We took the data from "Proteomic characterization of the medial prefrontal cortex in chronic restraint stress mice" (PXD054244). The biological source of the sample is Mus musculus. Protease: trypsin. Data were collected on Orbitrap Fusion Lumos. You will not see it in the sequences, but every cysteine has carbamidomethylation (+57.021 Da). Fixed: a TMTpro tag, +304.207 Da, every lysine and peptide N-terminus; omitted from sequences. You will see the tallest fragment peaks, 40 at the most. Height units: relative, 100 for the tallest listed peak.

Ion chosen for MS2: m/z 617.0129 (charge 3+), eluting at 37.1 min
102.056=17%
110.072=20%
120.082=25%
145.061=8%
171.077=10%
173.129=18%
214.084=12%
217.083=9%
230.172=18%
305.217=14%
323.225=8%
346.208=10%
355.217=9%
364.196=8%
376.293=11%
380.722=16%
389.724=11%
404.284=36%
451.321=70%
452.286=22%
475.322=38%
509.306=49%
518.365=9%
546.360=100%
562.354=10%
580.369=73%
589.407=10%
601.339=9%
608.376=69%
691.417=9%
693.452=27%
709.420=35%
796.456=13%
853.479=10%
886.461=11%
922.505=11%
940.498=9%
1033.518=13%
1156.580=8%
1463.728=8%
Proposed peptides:
* FGVTSGSSELEK | firm, 99%
Modifications: only the fixed ones; Molecular formula: C69[13C]14H135N15[15N]4O27; Theoretical neutral mass: 1848.0126 Da; Precursor error: +2.3 ppm; Bond coverage: 10 of 11; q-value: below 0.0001; Measured neutral mass: 1848.017 Da; Order not shown by the fragments: S8-E9
Peak annotations: [(451.321, "y1"), (580.369, "y2"), (693.452, "y3"), (452.286, "b1"), (509.306, "b2"), (608.376, "b3"), (709.420, "b4"), (796.456, "b5"), (853.479, "b6"), (940.498, "b7"), (1156.580, "b9"), (562.354, "y2-H2O"), (691.417, "b4-H2O"), (922.505, "b7-H2O"), (145.061, "internal-SG"), (217.083, "internal-SE"), (102.056, "imm. E"), (120.082, "imm. F"), (305.217, "cleaved tag")]